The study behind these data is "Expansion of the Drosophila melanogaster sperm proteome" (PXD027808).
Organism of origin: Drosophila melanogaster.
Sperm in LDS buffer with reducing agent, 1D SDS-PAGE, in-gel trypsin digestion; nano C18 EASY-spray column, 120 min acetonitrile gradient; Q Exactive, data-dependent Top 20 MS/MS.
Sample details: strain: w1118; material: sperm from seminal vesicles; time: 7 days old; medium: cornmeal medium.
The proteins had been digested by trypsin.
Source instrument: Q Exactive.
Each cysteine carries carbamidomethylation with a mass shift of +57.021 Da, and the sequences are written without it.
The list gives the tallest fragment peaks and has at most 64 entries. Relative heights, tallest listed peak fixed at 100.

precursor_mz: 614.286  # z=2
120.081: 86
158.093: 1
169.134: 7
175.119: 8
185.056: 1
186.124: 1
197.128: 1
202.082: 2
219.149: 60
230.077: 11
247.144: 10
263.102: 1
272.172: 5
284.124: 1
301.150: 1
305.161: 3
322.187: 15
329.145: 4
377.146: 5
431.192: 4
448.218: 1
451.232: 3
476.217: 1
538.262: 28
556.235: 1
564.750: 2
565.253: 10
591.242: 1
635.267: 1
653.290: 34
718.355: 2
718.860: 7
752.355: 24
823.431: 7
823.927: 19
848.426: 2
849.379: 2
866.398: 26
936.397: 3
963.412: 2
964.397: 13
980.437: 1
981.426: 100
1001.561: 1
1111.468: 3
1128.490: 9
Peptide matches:
- VFN[+0.9840]NVDSEFR [0.98]
Modifications: deamidation on N3 | Chemical formula: C54H78N14O19 | Share of listed intensity explained: 86% | Cleavages seen: 9 of 9 | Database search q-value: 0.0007 | Taxon: Drosophila melanogaster | Precursor neutral mass: 1226.557 Da
Annotation: 120.081 is F immonium, 158.093 is y1-NH3, 175.119 is y1, 202.082 is internal N[+0.9840]N-CO, 219.149 is a2, 230.077 is internal N[+0.9840]N, 247.144 is b2, 263.102 is internal FN[+0.9840], 305.161 is y2-NH3, 322.187 is y2, 329.145 is internal N[+0.9840]NV, 377.146 is internal FN[+0.9840]N, 448.218 is a4, 451.232 is y3, 476.217 is b4, 538.262 is y4, 556.235 is y9-NH3(2+), 564.750 is y9(2+), 653.290 is y5, 752.355 is y6, 849.379 is y7-NH3, 866.398 is y7, 963.412 is y8-H2O, 964.397 is y8-NH3, 981.426 is y8, 1111.468 is y9-NH3, 1128.490 is y9